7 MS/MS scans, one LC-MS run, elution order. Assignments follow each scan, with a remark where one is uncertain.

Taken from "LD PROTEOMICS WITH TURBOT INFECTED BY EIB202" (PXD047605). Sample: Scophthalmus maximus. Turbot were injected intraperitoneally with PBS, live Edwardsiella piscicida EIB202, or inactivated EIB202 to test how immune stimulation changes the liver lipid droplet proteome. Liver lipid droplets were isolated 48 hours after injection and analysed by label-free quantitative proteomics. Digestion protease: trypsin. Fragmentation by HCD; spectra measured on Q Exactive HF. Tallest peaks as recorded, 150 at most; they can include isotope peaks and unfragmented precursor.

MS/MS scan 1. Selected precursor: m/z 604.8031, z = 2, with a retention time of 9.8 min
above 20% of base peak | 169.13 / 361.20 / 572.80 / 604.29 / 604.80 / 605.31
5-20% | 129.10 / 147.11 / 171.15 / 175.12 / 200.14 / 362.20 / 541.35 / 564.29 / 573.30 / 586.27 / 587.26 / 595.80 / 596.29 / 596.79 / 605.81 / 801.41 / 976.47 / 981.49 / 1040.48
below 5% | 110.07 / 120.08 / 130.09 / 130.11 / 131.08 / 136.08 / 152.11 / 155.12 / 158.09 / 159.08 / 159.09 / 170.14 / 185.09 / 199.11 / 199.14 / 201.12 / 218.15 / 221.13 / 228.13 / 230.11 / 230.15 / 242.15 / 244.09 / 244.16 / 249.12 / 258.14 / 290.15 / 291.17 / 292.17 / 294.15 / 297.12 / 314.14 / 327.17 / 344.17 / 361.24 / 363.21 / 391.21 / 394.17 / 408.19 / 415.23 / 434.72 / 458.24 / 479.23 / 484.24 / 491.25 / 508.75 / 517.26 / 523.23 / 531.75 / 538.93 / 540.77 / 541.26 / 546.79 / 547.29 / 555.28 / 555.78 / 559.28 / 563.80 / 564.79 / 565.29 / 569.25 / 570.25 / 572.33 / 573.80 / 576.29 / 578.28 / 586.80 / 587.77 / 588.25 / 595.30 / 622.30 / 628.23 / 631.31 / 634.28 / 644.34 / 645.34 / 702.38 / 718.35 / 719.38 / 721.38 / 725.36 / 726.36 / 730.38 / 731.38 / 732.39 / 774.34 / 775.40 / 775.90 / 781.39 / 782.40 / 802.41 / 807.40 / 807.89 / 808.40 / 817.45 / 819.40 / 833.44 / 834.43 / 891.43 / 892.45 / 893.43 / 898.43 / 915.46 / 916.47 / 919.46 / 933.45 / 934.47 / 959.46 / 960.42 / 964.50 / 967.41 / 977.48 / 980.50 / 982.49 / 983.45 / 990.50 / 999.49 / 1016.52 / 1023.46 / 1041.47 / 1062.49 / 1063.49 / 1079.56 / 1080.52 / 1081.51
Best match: KTNPNYSQEK (unlikely)
Measured neutral mass: 1207.592 Da
Fragment assignments: 129.10 y1-H2O+ | 130.09 y1-NH3+ | 130.11 y1-H2O+ isotope | 136.08 Y immonium | 147.11 y1+ | 230.15 b2+ | 258.14 y2-H2O+ | 327.17 b3-NH3+ | 491.25 y4+ | 523.23 b9-NH3++ | 531.75 b9++ | 555.28 b5+ | 595.80 prec-H2O++ | 596.29 prec-NH3++ | 596.79 prec-NH3++ isotope | 604.80 prec++ | 718.35 b6+ | 933.45 b8+ | 1062.49 b9+ | 1063.49 b9+ isotope | 1080.52 y9+

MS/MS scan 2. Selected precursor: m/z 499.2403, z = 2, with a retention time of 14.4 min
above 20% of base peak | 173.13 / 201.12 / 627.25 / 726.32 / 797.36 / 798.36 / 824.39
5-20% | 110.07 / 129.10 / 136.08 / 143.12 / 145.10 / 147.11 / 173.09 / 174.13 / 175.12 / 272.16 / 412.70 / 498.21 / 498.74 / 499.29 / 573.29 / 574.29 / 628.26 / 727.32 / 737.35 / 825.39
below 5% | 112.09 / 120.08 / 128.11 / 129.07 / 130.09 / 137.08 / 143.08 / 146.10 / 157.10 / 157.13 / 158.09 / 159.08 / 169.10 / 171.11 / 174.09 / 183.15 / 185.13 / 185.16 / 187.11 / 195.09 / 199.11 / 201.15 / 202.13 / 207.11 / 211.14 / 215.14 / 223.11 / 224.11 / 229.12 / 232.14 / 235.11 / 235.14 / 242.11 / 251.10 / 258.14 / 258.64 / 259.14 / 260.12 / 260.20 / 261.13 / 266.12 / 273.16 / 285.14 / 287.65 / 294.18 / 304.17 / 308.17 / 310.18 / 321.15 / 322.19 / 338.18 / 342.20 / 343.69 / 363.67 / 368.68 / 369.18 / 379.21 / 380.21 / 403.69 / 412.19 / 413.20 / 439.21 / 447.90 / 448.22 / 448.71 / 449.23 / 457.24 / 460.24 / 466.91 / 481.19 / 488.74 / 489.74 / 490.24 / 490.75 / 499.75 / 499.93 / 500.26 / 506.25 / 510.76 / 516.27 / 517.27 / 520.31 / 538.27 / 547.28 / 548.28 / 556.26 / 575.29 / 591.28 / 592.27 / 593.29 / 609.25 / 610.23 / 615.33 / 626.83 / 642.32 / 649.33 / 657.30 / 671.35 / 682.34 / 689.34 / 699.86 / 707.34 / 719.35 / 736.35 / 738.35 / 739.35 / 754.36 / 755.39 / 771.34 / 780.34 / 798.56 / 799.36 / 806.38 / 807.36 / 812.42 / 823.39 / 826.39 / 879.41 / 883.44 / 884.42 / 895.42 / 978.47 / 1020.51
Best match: SIAVEC(cam)YR (likely)
Measured neutral mass: 996.466 Da
Fragment assignments: 112.09 R-NH3 immonium | 136.08 Y immonium | 137.08 Y immonium isotope | 143.12 int AV-CO | 157.13 int IA-CO | 158.09 y1-NH3+ | 171.11 int AV | 173.13 a2+ | 174.13 a2+ isotope | 175.12 y1+ | 185.13 int IA | 201.12 b2+ | 202.13 b2+ isotope | 229.12 int VE | 272.16 b3+ | 273.16 b3+ isotope | 321.15 y2-NH3+ | 338.18 y2+ | 363.67 y5++ | 481.19 y3-NH3+ | 609.25 y4-H2O+ | 610.23 y4-NH3+ | 627.25 y4+ | 628.26 y4+ isotope | 726.32 y5+ | 727.32 y5+ isotope | 797.36 y6+ | 798.36 y6+ isotope
Likely also present: VGHALHAYEPLYK (3+, m/z 499.93): 147.11 y1+ | 157.10 b2+ | 310.18 y2+ | 520.31 y4+ | 615.33 b6+ | 812.42 y6+ | 978.47 b9+ | 1020.51 y8+

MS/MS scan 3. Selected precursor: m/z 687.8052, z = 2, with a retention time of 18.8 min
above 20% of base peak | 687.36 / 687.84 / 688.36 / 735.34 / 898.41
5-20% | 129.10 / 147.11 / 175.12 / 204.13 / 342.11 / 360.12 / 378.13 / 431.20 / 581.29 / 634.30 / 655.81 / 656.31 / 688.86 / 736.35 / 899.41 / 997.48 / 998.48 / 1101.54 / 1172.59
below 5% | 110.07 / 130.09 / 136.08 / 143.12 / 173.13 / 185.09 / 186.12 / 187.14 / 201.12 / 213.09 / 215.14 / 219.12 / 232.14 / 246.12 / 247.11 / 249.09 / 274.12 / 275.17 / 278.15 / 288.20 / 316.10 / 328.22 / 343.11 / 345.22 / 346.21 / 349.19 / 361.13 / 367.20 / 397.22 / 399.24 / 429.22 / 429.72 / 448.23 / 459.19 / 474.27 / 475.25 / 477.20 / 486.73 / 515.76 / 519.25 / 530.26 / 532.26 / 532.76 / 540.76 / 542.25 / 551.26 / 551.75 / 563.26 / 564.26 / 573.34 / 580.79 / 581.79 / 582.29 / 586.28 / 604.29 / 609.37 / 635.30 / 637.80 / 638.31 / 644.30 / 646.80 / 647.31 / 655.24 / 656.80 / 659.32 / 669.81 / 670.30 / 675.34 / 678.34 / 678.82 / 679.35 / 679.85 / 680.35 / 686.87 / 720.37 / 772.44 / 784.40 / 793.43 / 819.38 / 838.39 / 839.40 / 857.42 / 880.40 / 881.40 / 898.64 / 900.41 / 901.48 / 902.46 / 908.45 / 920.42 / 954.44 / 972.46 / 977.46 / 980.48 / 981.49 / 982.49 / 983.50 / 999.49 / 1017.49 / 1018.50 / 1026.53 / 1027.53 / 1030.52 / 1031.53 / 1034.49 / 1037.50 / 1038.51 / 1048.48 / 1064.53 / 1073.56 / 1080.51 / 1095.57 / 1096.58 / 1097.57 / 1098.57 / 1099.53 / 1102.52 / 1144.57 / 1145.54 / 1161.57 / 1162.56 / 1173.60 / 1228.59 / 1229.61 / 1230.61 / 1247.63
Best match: ETM(ox)VYTADC(cam)LR (confident)
Molecular formula: C56H91N15O21S2 | Bonds covered: 8 of 10 | Measured neutral mass: 1373.596 Da
Fragment assignments: 136.08 Y immonium | 175.12 y1+ | 213.09 b2-H2O+ | 288.20 y2+ | 360.12 b3-H2O+ | 361.13 b3-H2O+ isotope | 378.13 b3+ | 448.23 y3+ | 459.19 b4-H2O+ | 477.20 b4+ | 563.26 y4+ | 634.30 y5+ | 635.30 y5+ isotope | 655.81 prec-CH4SO++ | 656.31 prec-CH4SO++ isotope | 656.80 prec-CH4SO++ 2nd isotope | 735.34 y6+ | 736.35 y6+ isotope | 880.40 y7-H2O+ | 881.40 y7-H2O+ isotope | 898.41 y7+ | 899.41 y7+ isotope | 900.41 y7+ 2nd isotope | 997.48 y8+ | 998.48 y8+ isotope | 999.49 y8+ 2nd isotope | 1080.51 y9-CH4SO+
Likely also present: RLEPLYEEAAGK (2+, m/z 688.36): 147.11 y1+ | 204.13 y2+ | 275.17 y3+ | 346.21 y4+ | 399.24 b3+ | 475.25 y5+ | 604.29 y6+ | 609.37 b5+ | 1030.52 b8+ | 1172.59 b10+ | 1229.61 b11+

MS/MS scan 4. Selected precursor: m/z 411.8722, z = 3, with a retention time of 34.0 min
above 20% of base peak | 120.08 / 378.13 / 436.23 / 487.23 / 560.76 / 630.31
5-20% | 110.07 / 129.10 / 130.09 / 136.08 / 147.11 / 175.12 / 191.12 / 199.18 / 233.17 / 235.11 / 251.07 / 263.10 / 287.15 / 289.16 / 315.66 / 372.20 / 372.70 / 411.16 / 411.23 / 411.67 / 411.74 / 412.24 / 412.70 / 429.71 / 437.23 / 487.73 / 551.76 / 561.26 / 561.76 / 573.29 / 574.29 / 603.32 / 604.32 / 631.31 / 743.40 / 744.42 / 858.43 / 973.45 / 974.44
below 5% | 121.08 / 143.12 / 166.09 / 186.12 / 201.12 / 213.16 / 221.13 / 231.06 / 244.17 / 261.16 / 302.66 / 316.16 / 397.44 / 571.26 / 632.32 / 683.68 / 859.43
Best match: not identified
Measured neutral mass: 1232.595 Da

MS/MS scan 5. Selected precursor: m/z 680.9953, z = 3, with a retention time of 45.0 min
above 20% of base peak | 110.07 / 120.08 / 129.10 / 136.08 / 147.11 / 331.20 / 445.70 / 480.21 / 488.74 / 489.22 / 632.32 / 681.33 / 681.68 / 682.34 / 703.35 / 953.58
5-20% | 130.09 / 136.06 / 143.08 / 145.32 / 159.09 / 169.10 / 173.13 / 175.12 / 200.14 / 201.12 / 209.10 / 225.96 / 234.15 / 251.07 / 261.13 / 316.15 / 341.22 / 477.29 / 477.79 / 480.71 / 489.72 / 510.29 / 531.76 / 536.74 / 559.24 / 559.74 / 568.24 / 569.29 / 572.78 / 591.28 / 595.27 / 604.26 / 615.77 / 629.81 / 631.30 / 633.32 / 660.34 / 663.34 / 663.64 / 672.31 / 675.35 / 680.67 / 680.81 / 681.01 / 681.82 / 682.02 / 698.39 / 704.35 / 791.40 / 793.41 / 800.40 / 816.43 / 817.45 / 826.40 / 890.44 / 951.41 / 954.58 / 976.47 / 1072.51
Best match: no reliable match
Measured neutral mass: 2039.964 Da

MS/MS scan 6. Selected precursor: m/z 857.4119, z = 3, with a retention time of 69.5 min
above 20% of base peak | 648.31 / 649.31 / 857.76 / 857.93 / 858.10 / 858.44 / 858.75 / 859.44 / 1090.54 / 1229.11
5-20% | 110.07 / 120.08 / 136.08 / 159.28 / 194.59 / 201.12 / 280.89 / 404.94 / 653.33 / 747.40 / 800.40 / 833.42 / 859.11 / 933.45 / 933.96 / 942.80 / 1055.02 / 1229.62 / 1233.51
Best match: not identified
Measured neutral mass: 2569.214 Da

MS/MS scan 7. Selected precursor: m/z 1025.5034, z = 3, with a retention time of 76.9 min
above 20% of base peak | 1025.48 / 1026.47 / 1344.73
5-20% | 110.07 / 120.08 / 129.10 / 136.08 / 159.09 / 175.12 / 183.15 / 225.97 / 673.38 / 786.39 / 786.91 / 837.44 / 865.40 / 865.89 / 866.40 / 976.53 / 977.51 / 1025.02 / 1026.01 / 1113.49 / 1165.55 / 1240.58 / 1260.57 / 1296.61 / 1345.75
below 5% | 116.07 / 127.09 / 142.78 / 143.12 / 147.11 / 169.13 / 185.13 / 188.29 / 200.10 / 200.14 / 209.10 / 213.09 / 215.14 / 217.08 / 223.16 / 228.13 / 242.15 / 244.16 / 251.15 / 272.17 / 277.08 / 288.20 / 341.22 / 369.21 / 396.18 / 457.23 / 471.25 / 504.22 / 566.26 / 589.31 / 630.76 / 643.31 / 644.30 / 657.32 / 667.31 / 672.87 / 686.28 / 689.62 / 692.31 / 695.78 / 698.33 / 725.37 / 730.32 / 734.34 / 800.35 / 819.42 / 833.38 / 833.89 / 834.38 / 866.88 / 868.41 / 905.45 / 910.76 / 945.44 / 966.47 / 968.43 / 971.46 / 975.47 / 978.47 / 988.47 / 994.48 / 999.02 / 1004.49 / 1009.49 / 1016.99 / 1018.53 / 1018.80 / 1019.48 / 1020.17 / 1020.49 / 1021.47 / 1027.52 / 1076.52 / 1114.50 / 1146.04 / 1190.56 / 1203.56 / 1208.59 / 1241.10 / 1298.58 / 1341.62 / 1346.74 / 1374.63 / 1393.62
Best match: no confident match
Measured neutral mass: 3073.488 Da